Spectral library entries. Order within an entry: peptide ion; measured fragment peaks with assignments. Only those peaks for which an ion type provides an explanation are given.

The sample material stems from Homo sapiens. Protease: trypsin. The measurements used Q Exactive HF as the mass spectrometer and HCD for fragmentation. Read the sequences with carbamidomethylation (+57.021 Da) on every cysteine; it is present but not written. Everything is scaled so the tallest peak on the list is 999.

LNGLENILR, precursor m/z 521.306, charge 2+
175.119;538 = y1
211.109;178 = b2-NH3
228.134;182 = b2
285.155;156 = b3
515.332;486 = y4
644.374;715 = y5
814.479;999 = y7
928.520;491 = y8
Reliability: confident

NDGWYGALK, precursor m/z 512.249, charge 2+
129.102;603 = y1-H2O
130.087;422 = y1-NH3
136.076;715 = immonium Y
147.113;660 = y1
159.092;999 = immonium W
202.083;416 = a2
221.093;112 = int. YG
230.077;625 = b2
244.108;118 = int. GW
260.197;411 = y2
292.128;493 = int. YGA
388.255;839 = y4
407.172;89 = int. GWY
551.320;849 = y5
737.401;131 = y6
794.422;514 = y7
Reliability: confident